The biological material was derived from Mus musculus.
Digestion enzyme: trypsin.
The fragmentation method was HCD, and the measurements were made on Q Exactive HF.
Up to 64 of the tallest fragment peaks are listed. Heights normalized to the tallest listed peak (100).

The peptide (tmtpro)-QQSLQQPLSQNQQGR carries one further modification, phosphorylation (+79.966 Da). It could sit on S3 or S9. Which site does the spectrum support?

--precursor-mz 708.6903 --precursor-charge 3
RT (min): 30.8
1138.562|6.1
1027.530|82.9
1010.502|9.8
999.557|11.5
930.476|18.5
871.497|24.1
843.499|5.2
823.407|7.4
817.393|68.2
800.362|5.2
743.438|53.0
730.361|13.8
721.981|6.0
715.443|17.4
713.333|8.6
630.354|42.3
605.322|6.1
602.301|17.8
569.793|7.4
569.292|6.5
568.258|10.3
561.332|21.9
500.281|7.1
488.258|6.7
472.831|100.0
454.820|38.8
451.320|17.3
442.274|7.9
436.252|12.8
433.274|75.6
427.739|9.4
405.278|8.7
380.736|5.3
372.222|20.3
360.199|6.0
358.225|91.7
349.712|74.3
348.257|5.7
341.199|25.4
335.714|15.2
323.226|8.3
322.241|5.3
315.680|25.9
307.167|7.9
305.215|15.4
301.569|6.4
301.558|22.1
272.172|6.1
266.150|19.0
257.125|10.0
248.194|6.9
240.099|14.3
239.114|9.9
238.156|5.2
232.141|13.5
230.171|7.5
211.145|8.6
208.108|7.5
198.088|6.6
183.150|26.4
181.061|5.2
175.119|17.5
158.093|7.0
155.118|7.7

It is S3, and not S9, that fits y7 at 817.393, y8 at 930.476 and y9 at 1027.530. So it is S3: (tmtpro)-QQS(ph)LQQPLSQNQQGR.

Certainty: almost certain
Ions assigned:
y1 +R 175.119
y2 +G 232.141
y3 +Q 360.199
y4 +Q 488.258
y5 +N 602.301
y6 +Q 730.361
y7 +S 817.393
y8 +L 930.476
y9 +P 1027.530
b1 +(tmtpro)-Q 433.274
b2 +Q 561.332
y1-17 158.093
y6-17 713.333
y7-17 800.362
y9-17 1010.502
y10-17 1138.562
y10-18^2+ 569.292
b3-98 630.354
b4-98 743.438
b4-18 823.407
b5-98 871.497
b6-98 999.557
a1 405.278
int. PL-28 183.150
int. PL 211.145
int. QQ 257.125
intact tag 305.215
y10-18^2+ 13C 569.793